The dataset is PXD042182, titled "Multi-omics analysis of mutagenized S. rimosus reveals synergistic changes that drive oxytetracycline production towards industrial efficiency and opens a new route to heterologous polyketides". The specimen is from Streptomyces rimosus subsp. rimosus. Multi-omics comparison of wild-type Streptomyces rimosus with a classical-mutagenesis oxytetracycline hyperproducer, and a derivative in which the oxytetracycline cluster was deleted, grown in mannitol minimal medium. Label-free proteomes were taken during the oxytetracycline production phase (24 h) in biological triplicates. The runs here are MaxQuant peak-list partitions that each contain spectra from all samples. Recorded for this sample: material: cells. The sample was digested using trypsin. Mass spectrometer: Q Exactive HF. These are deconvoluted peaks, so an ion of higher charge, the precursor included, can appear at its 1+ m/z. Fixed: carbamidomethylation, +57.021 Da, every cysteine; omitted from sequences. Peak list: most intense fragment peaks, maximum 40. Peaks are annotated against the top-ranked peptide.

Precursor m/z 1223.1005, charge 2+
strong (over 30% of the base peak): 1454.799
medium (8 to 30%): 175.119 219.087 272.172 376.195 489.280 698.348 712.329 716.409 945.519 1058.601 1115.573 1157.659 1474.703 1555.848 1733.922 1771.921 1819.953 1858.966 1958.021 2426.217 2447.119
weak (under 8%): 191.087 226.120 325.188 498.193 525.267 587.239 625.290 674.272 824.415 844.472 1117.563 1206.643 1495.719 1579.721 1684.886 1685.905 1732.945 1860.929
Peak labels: y1 = 175.119, y3 = 376.195, y4 = 489.280, y6 = 716.409, y7 = 844.472, y8 = 945.519, y9 = 1058.601, y10 = 1157.659, y13 = 1454.799, y14 = 1555.848, y15 = 1684.886, y16 = 1771.921, y17 = 1858.966, b8 = 587.239, b9 = 674.272, b7-H2O = 498.193
Interpretation: SAADGGGASSETPAEVLTQNILSNR (confidence 0.99)
Elemental formula: C99H165N31O41
Matched intensity: 54%
Backbone bonds with an ion: 13 of 24
From protein: PhoH-like protein (ybeZ2, A0ABY3Z6W7)
Location: 95-119
Species: Streptomyces rimosus
Residues whose order the peaks leave open: S1-A8, P13-E15, N20-I21, S23-N24